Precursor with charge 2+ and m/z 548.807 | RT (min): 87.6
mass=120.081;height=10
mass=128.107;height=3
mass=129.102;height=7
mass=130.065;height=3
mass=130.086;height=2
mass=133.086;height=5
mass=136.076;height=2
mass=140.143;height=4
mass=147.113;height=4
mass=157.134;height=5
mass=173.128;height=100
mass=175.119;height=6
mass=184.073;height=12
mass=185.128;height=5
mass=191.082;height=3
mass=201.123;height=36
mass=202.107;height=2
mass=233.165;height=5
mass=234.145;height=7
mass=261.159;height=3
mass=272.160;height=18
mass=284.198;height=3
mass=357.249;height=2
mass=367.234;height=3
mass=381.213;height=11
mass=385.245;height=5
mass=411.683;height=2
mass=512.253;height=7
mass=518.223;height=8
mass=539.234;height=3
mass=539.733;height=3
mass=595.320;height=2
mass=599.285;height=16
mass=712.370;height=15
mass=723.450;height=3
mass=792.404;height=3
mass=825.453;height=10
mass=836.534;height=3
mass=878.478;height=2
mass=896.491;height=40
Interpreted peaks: 147.11 is y1 +K, 234.15 is y2 +S, 381.21 is y3 +F, 512.25 is y4 +M, 599.29 is y5 +S, 712.37 is y6 +L, 825.45 is y7 +L, 896.49 is y8 +A, 201.12 is b2 +TV, 272.16 is b3 +A, 385.25 is b4 +L, 129.10 is y1-H2O, 130.09 is y1-NH3, 878.48 is y8-H2O, 367.23 is b4-H2O, 173.13 is a2, 357.25 is a4, 157.13 is AL-CO internal, 185.13 is AL internal, 284.20 is VAL internal, 120.08 is immonium F
Plausible peptides: {"TVALLSMFSK": "high"}
Modifications: none
Molecular formula: C50H85N11O14S
Calculated monoisotopic mass: 1095.5998 Da
Matched intensity: 80%
Backbone bonds with an ion: 8 of 9
Neutral mass: 1095.599 Da

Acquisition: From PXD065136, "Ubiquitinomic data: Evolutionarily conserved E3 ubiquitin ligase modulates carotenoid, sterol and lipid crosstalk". The sample was taken from Phaffia rhodozyma. Sample conditions: strain: CBS 6938; genotype: wild type; material: cells; time: 12 h culture; extract: K-ε-GG ubiquitin remnant peptide enrichment. Digestion of the proteins employed trypsin. MS2 spectra: HCD, acquired on Q Exactive HF-X.